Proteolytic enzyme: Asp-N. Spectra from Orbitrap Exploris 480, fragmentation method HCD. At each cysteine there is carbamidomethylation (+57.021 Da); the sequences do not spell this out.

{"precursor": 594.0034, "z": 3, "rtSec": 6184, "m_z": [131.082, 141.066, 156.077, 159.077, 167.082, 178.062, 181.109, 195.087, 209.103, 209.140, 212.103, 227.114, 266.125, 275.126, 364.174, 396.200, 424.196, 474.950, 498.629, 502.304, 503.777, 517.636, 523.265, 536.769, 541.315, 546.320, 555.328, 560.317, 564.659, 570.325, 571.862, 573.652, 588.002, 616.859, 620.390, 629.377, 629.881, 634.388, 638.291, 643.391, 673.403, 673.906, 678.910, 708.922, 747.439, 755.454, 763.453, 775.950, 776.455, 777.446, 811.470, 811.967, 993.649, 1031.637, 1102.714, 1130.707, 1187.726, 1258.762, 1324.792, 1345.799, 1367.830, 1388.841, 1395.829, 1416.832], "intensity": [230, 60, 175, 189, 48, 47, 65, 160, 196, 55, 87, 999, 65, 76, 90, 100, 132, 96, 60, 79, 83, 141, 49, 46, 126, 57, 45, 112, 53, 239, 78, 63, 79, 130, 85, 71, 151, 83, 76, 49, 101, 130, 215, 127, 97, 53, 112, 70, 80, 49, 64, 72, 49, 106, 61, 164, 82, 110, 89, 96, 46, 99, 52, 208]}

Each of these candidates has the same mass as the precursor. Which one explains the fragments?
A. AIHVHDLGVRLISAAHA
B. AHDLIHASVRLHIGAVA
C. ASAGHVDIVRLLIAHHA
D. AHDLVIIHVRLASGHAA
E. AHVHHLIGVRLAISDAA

Answer: C (ASAGHVDIVRLLIAHHA). In terms of matched b and y ions, the counts are 3 for A, 1 for B, 20 for C, 2 for D and 1 for E.

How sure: 0.99
Assignments: y2 227.114, y16^3 570.325, a2 131.082, y12^2 678.910, b14 1416.832, y2-H2O 209.103, b2 159.077, internal-GH 195.087, y14^3 517.636, b5 424.196, b13^2 iso1 673.906, b12^2 616.859, b14^2 708.922, y15^3 541.315, b11^2 560.317, b13^2 673.403, a5 396.200, a14 1388.841, y13^2 747.439, b13 1345.799, y3 364.174, b3-H2O 212.103, b10^2 503.777, y14^2 iso1 776.455, p-H2O^3 588.002, y10^2 571.862, internal-HH 275.126, b7 638.291, y15^2 iso1 811.967, y11^2 629.377, y14^2 775.950, internal-AGH 266.125, y15^2 811.470, b2-H2O 141.066, b15^2 777.446, b6 523.265